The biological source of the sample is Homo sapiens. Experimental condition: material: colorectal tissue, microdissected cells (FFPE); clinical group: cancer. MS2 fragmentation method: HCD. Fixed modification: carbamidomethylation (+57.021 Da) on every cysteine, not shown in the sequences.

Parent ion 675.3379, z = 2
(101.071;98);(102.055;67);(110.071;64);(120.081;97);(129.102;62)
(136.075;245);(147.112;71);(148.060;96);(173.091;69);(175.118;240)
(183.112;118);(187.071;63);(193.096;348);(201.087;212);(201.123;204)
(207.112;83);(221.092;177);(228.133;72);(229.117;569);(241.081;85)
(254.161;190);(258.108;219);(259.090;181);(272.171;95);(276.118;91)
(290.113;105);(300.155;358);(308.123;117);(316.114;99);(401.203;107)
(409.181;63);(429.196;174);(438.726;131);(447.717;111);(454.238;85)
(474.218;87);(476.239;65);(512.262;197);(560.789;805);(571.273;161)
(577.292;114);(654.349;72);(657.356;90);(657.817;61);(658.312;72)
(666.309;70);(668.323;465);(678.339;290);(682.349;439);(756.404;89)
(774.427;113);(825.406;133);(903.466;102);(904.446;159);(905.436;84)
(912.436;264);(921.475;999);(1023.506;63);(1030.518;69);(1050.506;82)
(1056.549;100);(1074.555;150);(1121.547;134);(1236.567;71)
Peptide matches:
  LDAEPRPPPTQE 99%
PTMs: none
Chemical formula: C58H92N16O21
Monoisotopic mass: 1348.6623 Da
Mass error: -0.8 ppm
From protein: Phenylalanine--tRNA ligase alpha subunit (FARSA, Q9Y285)
Position in protein: 495-506
Taxon: Homo sapiens
Residues the ladder does not order: L1-D2, P5-R6, P9-T10
Peak assignments: 101.071 [Imm-Q] | 102.055 [Imm-E] | 148.060 [y(1)] | 173.091 [internal AE-CO] | 187.071 [internal DA] | 201.087 [internal AE] | 201.123 [a(2)] | 229.117 [b(2)] | 254.161 [internal PR] | 258.108 [y(2)-H2O] | 259.090 [y(2)-NH3] | 276.118 [y(2)] | 300.155 [b(3)] | 316.114 [internal DAE] | 401.203 [a(4)] | 429.196 [b(4)] | 438.726 [b(8)^2+] | 454.238 [internal AEPR] | 474.218 [y(4)] | 571.273 [y(5)] | 668.323 [y(6)] | 682.349 [b(6)] | 903.466 [y(8)-H2O] | 904.446 [y(8)-NH3] | 921.475 [y(8)] | 1050.506 [y(9)] | 1056.549 [b(10)-H2O] | 1074.555 [b(10)] | 1121.547 [y(10)]